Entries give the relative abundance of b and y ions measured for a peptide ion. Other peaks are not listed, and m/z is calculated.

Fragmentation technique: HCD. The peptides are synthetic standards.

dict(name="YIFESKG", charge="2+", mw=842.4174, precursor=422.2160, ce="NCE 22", mzs=[204.134,277.155,284.142,291.166,420.209,567.277,680.361], intensities=[20,250,20,80,50,999,80], label=["y2","b2","y5^2","y3","y4","y5","y6"])

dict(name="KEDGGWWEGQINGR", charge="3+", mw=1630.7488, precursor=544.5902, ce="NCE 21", mzs=[175.119,187.090,230.137,232.140,294.167,322.677,337.151,346.183,373.172,387.199,430.193,459.267,480.238,487.215,494.712,523.222,587.252,587.326,630.299,643.794,644.347,673.294,773.390,859.373,959.469,988.416,1045.437,1173.496], intensities=[10,60,40,70,50,150,30,470,40,70,220,559,130,50,260,80,80,170,20,90,999,509,330,529,30,250,50,90], label=["y1","b3^2","y4^2","y2","y5^2","y6^2","b6^2","y3","b3","y7^2","b4","y4","y8^2","b5","b8^2","b9^2","b10^2","y5","y11^2","b11^2","y6","b6","y7","b7","y8","b8","b9","b10"])

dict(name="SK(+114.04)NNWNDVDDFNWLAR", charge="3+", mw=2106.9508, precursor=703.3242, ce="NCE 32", mzs=[175.119,246.156,330.177,359.240,372.675,403.719,429.696,444.220,487.210,545.319,558.263,659.362,744.342,806.431,858.385,921.458,973.412,1036.485,1135.553,1250.580,1302.535,1364.623], intensities=[200,200,130,240,20,20,20,70,90,310,100,390,160,360,30,360,220,999,150,130,10,50], label=["y1","y2","b2","y3","b5^2","y6^2","b6^2","b3","b7^2","y4","b4","y5","b5","y6","b6","y7","b7","y8","y9","y10","b10","y11"])

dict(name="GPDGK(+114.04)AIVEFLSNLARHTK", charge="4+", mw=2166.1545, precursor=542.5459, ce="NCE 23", mzs=[155.081,270.108,285.138,320.656,377.198,396.228,420.246,426.732,439.242,463.762,472.265,491.254,509.960,520.304,533.639,564.788,569.268,593.838,612.358,614.351,621.330,633.358,640.305,658.359,671.701,707.894,753.389,764.436,799.954,852.457,981.500], intensities=[20,20,20,20,160,40,20,210,40,130,230,140,40,220,10,50,40,619,10,10,30,50,120,999,130,689,280,50,30,70,30], label=["b2","b3","b5^2","b6^2","b7^2","y10^3","y7^2","b8^2","y11^3","y8^2","y12^3","b9^2","y13^3","y9^2","y14^3","b10^2","b5","y10^2","y5","y15^3","b11^2","y16^3","b6","y11^2","y17^3","y12^2","b7","y13^2","y14^2","b8","b9"])

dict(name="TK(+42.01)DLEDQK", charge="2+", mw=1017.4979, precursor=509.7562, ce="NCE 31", mzs=[147.113,272.160,275.171,387.187,390.198,459.232,500.271,519.241,629.314,632.325,744.341,747.352,917.457], intensities=[100,380,250,250,160,140,70,120,40,210,50,999,110], label=["y1","b2","y2","b3","y3","y7^2","b4","y4","b5","y5","b6","y6","y7"])

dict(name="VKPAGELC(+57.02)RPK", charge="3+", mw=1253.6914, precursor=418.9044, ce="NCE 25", mzs=[228.171,244.166,337.194,430.226,465.745,514.271,560.297,578.319,673.381,859.445,930.483], intensities=[50,10,10,20,40,999,40,30,30,80,40], label=["b2","y2","y5^2","y7^2","y8^2","y9^2","y4","y10^2","y5","y7","y8"])

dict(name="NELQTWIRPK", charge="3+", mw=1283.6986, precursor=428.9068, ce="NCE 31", mzs=[147.113,200.637,244.093,244.166,257.179,350.219,357.177,400.267,400.742,464.772,513.351,521.314,585.835,699.430,800.478,928.536], intensities=[66,13,237,237,79,145,92,618,171,184,999,105,26,605,789,105], label=["y1","y3^2","b2","y2","y4^2","y5^2","b3","y3","y6^2","y7^2","y4","y8^2","y9^2","y5","y6","y7"])

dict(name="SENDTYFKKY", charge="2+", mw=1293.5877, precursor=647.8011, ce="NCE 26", mzs=[182.081,217.082,310.176,331.125,438.271,446.152,482.742,539.764,547.199,557.264,585.340,604.285,710.263,748.403,849.451,857.331,964.477,985.426,1078.520,1113.521], intensities=[210,949,599,170,300,320,50,999,160,240,280,200,150,290,480,110,380,100,929,120], label=["y1","b2","y2","b3","y3","b4","y7^2","y8^2","b5","b9^2","y4","y9^2","b6","y5","y6","b7","y7","b8","y8","b9"])

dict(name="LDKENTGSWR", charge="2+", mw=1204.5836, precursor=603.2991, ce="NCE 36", mzs=[175.119,229.118,448.230,486.256,489.244,505.252,546.757,606.299,720.342,849.385,977.480,1092.507], intensities=[410,90,30,150,350,260,170,320,809,999,190,120], label=["y1","b2","y3","b4","y8^2","y4","y9^2","y5","y6","y7","y8","y9"])

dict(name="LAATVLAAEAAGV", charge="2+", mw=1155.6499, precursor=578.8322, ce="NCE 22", mzs=[118.086,175.108,185.128,246.145,256.166,317.182,357.213,446.225,517.262,569.366,588.299,640.403,701.383,711.440,840.483,911.520,982.557,1039.578,1043.573], intensities=[320,999,200,360,70,220,70,380,679,400,350,300,280,180,250,470,270,220,60], label=["y1","y2","b2","y3","b3","y4","b4","y5","y6","b6","y7","b7","y8","b8","b9","b10","b11","b12","y12"])

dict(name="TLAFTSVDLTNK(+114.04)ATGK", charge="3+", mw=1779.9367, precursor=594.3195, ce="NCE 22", mzs=[204.134,215.139,286.176,305.182,376.219,433.245,473.769,531.283,580.817,618.357,624.333,674.857,732.400,748.391,783.910,833.448,835.420,840.452,946.532,1061.559,1160.627], intensities=[20,270,70,20,20,20,20,10,10,10,50,150,40,220,999,50,20,20,20,50,10], label=["y2","b2","b3","y3","y4","b4","y8^2","y9^2","y10^2","y5","y11^2","y12^2","y6","y13^2","y14^2","y7","b8","y15^2","y8","y9","y10"])